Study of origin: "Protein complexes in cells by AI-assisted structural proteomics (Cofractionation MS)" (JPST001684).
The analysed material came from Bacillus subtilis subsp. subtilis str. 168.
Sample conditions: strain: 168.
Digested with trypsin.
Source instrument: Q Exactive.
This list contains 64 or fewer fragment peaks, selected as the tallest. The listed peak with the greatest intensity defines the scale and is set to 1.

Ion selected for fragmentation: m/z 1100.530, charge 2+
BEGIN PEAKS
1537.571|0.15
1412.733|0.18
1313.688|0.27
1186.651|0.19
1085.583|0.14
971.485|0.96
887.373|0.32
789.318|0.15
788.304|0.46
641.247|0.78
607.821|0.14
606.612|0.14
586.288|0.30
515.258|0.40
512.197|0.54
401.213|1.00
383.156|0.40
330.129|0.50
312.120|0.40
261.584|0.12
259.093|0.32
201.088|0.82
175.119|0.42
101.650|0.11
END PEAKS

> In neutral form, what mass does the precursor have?
(m/z − 1.00728) × 2 = 2199.045 Da.

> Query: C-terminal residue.
Residue: arginine (R).

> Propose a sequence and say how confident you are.
(pyro)-QAEAEEFVQTLGQSLANPER, near certain, 99%

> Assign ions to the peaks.
- y(1), 175.119
- y(3), 401.213
- y(4), 515.258
- y(5), 586.288
- y(9), 971.485
- y(12), 1313.688
- y(13), 1412.733
- b(3), 312.120
- b(4), 383.156
- b(5), 512.197
- b(6), 641.247
- b(7), 788.304
- b(8), 887.373
- AE internal, 201.088
- EE internal, 259.093
- EAE internal, 330.129

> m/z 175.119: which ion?
That peak, m/z 175.119, is y(1): the last residue (R), charge 1+.

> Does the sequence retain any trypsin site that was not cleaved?
Count: 0.